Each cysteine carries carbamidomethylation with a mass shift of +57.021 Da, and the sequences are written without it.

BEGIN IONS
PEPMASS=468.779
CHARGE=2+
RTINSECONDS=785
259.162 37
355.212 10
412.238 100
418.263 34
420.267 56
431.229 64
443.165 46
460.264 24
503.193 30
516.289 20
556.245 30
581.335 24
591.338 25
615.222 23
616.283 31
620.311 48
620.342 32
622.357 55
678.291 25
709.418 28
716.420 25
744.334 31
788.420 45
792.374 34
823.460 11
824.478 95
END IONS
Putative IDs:
- INKYTLGK 0.99
Modified residues: none; Chemical formula: C43H73N11O12; Cleavages seen: 5 of 7; Residues whose order the peaks leave open: L6-K8
Annotated peaks: y7^2 = 412.24; y4 = 418.26; b5 = 620.34; y6 = 709.42; y5 = 581.34; precursor-NH3^2 = 460.26; y7 = 823.46; y6^2 = 355.21

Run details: Sample species: Flavobacterium johnsoniae. Proteolysis was carried out with trypsin. Instrument for these spectra: timsTOF Pro.